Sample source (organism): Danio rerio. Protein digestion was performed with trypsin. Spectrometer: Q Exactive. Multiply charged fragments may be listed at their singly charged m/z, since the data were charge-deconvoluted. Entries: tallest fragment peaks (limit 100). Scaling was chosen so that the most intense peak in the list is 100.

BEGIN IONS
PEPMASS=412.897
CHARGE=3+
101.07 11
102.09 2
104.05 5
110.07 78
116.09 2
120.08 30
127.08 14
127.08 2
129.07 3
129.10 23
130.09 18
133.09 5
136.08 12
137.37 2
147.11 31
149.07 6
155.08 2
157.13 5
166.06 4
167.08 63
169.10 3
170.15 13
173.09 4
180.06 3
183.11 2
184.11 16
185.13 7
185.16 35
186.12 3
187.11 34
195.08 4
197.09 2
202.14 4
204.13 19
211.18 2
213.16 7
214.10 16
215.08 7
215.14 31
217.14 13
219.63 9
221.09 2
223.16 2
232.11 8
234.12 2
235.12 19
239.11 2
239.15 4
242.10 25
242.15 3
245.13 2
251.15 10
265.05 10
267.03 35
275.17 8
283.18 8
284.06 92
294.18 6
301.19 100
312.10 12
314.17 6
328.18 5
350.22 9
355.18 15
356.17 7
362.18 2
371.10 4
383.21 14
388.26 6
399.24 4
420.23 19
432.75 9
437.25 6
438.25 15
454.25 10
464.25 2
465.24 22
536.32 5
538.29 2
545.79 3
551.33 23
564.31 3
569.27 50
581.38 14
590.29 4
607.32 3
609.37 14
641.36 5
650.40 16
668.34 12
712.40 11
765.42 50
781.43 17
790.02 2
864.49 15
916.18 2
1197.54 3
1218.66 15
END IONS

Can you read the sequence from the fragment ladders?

Taking the precursor at m/z 412.897 with its charge of 3+, we get a neutral mass of 1235.669 Da.

y series read C-terminus first; origin at water plus a proton (19.018):
y1 147.11: +128.09 = K
y2 204.13: +57.02 = G
y3 301.19: +97.06 = P
y4 438.25: +137.06 = H
y5 551.33: +113.08 = L/I
y6 650.40: +99.07 = V
y7 765.42: +115.02 = D
y8 864.49: +99.07 = V
What is left from the last y ion to MH+: 372.19 = a gap that this step does not resolve

That gives [gap 372.19]VDVLHPGK; these steps do not settle the rest. I and L are not distinguished.

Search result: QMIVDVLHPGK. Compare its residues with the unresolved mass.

The gap of 372.19 is QMI, calculated 372.183.
The whole peptide comes to 1235.670 Da, against 1235.669 measured.

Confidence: confident
Identified fragments:
147.11: y1
204.13: y2
301.19: y3
438.25: y4
219.63: y4++
551.33: y5
650.40: y6
765.42: y7
383.21: y7++
864.49: y8
432.75: y8++
545.79: b10++
129.10: y1-H2O
130.09: y1-NH3
186.12: y2-H2O
187.11: y2-NH3
283.18: y3-H2O
420.23: y4-H2O
242.10: b2-H2O
355.18: b3-H2O
356.17: b3-NH3
454.25: b4-H2O
569.27: b5-H2O
668.34: b6-H2O
781.43: b7-H2O
101.07: a1
232.11: a2
155.08: int(PG)
185.16: int(IV-CO)
213.16: int(IV)
217.14: int(MI-CO)
223.16: int(LH-CO)
235.12: int(HP)
245.13: int(MI)
251.15: int(LH)
314.17: int(VDV)
328.18: int(IVD)
350.22: int(VLH)
465.24: int(DVLH)
104.05: immonium M
110.07: immonium H